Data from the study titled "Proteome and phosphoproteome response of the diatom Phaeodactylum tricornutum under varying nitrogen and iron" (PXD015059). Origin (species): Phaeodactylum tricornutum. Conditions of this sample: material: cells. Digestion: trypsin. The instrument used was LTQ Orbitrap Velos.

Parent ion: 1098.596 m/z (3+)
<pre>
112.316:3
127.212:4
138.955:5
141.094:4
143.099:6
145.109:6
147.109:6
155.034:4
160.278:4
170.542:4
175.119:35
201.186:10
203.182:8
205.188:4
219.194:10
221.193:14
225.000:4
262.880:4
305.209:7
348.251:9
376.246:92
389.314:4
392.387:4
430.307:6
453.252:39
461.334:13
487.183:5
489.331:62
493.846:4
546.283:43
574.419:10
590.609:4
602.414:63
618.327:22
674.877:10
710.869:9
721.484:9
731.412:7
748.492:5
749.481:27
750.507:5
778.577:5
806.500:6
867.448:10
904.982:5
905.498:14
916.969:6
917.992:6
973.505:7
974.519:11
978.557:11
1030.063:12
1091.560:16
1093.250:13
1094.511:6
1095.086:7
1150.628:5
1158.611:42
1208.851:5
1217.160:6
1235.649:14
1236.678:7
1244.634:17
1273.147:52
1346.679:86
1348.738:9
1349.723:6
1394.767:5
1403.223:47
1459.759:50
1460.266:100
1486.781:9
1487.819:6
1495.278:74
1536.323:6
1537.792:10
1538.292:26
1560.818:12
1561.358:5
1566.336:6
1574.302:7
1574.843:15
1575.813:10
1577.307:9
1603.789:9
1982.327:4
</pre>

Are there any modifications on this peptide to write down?
Affirmative: an iTRAQ 8-plex tag on the N-terminus.

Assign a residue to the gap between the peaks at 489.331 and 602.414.
It works out to 113.083, which fits leucine or isoleucine (L/I) (residue mass 113.084).

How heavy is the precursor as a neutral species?
The expression (m/z − 1.00728) × 3 evaluates to 3292.766 Da.

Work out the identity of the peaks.
175.119 y1 +R, 905.498 y7, 453.252 y7(2+), 1091.560 y9 +AD, 546.283 y9(2+), 710.869 y12(2+) +TLD, 867.448 y15(2+) +LAE, 916.969 y16(2+) +V, 973.505 y17(2+) +L, 1030.063 y18(2+) +L, 1158.611 y20(2+) +QE, 1244.634 y22(2+) +GD, 1273.147 y23(2+) +G, 1346.679 y24(2+) +F, 1403.223 y25(2+) +L, 1459.759 y26(2+) +L, 376.246 b1 +[iTRAQ8plex]-A, 489.331 b2 +L, 602.414 b3 +L, 749.481 b4 +F, 806.500 b5 +G, 978.557 b7 +GD, 1235.649 b9 +QE, 1348.738 b10 +L, 1603.789 y14-NH3, 1486.781 b25-H2O(2+), 348.251 a1, 461.334 a2, 574.419 a3, 1460.266 y26(2+)+i

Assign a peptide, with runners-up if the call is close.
{"[iTRAQ8plex]-ALLFGGDQELLVLAETLDADRQAFVER": "99%"}